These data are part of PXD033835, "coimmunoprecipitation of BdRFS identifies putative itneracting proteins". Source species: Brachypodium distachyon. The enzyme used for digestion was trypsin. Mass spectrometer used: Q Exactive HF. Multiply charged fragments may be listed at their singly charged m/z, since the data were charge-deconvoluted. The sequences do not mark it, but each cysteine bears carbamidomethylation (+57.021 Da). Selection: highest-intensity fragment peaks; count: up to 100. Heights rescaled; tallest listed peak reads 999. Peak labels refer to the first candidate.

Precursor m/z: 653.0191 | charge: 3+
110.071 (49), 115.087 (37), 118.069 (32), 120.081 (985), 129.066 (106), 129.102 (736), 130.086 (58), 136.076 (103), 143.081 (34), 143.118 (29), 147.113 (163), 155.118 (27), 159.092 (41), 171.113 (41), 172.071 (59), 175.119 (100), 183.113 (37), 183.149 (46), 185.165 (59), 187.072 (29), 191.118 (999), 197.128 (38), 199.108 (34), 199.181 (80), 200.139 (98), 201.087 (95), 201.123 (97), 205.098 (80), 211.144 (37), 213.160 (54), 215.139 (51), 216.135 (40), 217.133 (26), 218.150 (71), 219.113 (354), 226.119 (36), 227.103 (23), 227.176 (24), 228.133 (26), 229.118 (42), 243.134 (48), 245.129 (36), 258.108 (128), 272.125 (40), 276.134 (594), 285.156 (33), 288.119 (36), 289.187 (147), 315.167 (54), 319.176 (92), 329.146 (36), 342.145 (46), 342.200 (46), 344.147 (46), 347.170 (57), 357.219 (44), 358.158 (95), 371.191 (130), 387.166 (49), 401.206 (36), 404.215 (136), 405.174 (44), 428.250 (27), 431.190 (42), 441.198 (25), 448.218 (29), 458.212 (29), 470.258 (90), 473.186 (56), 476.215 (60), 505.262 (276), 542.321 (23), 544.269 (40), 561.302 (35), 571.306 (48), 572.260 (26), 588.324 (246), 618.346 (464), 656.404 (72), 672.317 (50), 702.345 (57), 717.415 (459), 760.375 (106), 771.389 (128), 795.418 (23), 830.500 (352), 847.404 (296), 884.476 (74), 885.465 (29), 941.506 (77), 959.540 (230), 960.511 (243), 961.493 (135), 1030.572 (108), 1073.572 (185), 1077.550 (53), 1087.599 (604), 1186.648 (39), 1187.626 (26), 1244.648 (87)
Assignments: y1 (175.12), y4 (588.32), y6 (760.38), y7 (847.40), y9 (1073.57), y10 (1186.65), b2 (200.14), b3 (315.17), b4 (428.25), b6 (672.32), b7 (771.39), b8 (884.48), b2-NH3 (183.11), immonium H (110.07), immonium Y (136.08)
Suggested sequence: AKDIEDVIILSGDHLYR [strong, 90%]
Molecular formula: C87H141N23O28; Theoretical neutral mass: 1956.0316 Da; Explained intensity: 13%; Neutral mass: 1956.035 Da; Order not shown by the fragments: A1-K2, E5-D6, G12-D13, H14-Y16